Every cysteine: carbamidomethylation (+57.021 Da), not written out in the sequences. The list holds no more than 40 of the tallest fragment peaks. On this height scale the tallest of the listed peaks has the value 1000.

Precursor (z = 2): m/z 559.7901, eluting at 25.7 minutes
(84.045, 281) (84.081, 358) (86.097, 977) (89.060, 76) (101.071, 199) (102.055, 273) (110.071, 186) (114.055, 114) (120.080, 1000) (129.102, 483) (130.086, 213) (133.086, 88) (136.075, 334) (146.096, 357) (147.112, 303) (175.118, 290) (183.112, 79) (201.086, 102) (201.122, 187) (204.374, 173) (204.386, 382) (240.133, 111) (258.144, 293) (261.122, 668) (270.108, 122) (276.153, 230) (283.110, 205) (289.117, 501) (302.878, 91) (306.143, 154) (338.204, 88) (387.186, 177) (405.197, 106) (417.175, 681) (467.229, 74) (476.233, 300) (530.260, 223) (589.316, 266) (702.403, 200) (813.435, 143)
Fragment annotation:
147.112: y1+ +K
276.153: y2+ +E
405.197: y3+ +E
476.233: y4+ +A
589.316: y5+ +L
702.403: y6+ +L
289.117: b2+ +[+26.0157]-FD
417.175: b3+ +Q
530.260: b4+ +L
129.102: y1-H2O+
130.086: y1-NH3+
258.144: y2-H2O+
387.186: y3-H2O+
813.435: y7-NH3+
146.096: a1+
261.122: a2+
201.086: internal AE
84.045: imm(E-H2O)
84.081: imm(K-NH3)
86.097: imm(L/I)
101.071: imm(Q)
102.055: imm(E)
120.080: imm(F)
Suggested sequence: [+26.0157]-FDQLLAEEK (0.90)
Precursor mass error: +0.1 ppm
Intensity explained: 75%
Precursor neutral mass: 1117.566 Da
Stretches of unproven order: F1-D2

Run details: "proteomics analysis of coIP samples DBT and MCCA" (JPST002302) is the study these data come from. Sample organism: Mus musculus. Protease: trypsin. Instrument used: Q Exactive. Fragmentation used: HCD.